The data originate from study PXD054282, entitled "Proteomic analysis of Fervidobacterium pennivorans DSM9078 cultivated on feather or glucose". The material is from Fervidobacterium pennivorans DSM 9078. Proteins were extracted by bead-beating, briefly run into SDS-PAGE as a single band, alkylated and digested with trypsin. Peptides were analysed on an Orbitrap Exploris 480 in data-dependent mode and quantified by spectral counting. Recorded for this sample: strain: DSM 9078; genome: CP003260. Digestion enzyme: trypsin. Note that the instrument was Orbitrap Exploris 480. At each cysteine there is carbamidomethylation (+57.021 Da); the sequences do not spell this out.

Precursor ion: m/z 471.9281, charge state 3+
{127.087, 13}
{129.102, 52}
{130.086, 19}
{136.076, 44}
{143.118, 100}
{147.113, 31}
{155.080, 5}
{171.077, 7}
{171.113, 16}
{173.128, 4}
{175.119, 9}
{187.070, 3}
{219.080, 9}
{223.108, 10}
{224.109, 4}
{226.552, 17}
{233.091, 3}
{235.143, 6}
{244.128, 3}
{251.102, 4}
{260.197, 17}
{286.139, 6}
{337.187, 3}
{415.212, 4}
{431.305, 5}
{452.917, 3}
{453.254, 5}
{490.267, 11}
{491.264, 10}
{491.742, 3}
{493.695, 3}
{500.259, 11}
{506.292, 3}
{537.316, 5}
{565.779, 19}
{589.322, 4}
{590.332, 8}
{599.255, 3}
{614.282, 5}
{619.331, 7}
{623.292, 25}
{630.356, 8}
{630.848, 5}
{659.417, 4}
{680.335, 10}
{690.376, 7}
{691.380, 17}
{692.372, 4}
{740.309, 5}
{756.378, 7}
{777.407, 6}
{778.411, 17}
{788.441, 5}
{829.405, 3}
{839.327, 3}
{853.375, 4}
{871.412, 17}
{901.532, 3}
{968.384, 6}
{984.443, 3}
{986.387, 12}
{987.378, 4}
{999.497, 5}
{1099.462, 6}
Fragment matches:
147.113	y1 +K
431.305	y3 +KR
659.417	y5 +LD
901.532	y7 +LE
537.316	y9++ +TA
630.356	y11++ +GE
452.917	y12+++ +P
155.080	b2 +GP
129.102	y1-H2O
130.086	y1-NH3
127.087	a2
453.254	y12+++ 13C
Call: GPGETALELDKRK [0.90]
Modified residues: none; Chemical formula: C60H104N18O21; Theoretical neutral mass: 1412.7623 Da; Intensity explained: 23%; Cleavages seen: 7 of 12; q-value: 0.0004; From protein: GTPase HflX (hflX, H9UAF7); Residues: 152-164; Protein's organism: Fervidobacterium pennivorans; Precursor neutral mass: 1412.762 Da